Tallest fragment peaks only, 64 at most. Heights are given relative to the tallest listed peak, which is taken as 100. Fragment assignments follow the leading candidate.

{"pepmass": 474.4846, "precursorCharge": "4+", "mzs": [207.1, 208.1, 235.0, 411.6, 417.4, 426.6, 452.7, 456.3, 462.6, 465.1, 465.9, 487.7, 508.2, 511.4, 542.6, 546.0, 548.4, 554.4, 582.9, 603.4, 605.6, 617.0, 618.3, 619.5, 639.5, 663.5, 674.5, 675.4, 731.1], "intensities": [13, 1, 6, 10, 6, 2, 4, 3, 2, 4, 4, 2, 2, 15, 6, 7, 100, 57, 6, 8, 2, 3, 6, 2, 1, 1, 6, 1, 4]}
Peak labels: 548.4: b5, 554.4: y14 3+, 511.4: y13 3+, 207.1: a2, 411.6: y10 3+, 603.4: y15 3+, 582.9: b10 2+, 674.5: y11 2+, 618.3: y5, 235.0: b2, 617.0: y10 2+
Peptide: SFEAIDLHHNIYENGK[+8.0142]
Confidence: secure, 99%
Precursor error: -0.4 ppm
Matched intensity: 80%
Protein: Nicotinate phosphoribosyltransferase (nadC, A0A0H3K9A0)
Residues: 408-423
Species: Staphylococcus aureus
Measured neutral mass: 1893.909 Da
Order not shown by the fragments: A4-I5, L7-N10, Y12-K16

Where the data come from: The biological material was derived from Staphylococcus aureus subsp. aureus str. Newman. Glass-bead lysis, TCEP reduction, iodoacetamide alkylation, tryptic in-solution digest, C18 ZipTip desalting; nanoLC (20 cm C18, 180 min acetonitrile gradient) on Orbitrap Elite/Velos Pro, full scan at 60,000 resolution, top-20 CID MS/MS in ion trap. The sample: strain: Newman; material: cells; medium: chemically defined medium without methionine; treatment: methionine addition after methionine deprivation; dose: 10 mM methionine. Cleavage enzyme: trypsin. Fragment masses are of low resolution, good to about 0.5 m/z.